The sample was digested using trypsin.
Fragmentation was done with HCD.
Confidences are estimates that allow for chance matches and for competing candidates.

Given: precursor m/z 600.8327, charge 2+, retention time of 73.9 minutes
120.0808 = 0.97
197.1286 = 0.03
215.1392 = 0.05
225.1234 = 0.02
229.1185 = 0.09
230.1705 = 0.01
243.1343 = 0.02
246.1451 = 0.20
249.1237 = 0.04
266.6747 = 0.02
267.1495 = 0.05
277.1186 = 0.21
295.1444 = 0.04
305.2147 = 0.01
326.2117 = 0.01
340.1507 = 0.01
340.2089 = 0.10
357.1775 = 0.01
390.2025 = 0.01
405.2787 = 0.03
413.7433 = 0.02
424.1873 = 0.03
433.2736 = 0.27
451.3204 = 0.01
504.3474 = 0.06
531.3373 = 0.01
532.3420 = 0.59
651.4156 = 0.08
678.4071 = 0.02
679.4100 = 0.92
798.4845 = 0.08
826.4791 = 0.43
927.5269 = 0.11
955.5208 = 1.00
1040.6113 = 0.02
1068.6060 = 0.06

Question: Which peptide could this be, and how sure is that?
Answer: {"[+304.2071]-QVFFELN": "99%"}

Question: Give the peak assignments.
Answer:
- imm. F, 120.0808
- int. EL-CO, 215.1392
- int. EL-H2O, 225.1234
- y2-NH3, 229.1185
- int. EL, 243.1343
- y2, 246.1451
- int. FE-CO, 249.1237
- int. FF-CO, 267.1495
- int. FE, 277.1186
- int. FF, 295.1444
- tag ion, 305.2147
- y3-H2O, 357.1775
- int. FEL, 390.2025
- a1, 405.2787
- int. FFE, 424.1873
- b1, 433.2736
- a2, 504.3474
- b2, 532.3420
- a3, 651.4156
- b3, 679.4100
- a4, 798.4845
- b4, 826.4791
- a5, 927.5269
- b5, 955.5208
- a6, 1040.6113
- b6, 1068.6060

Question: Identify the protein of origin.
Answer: Pyruvate carboxylase, mitochondrial (Pc, Q05920), residues 1075 to 1081 (not unique: other genes encoding it, 1).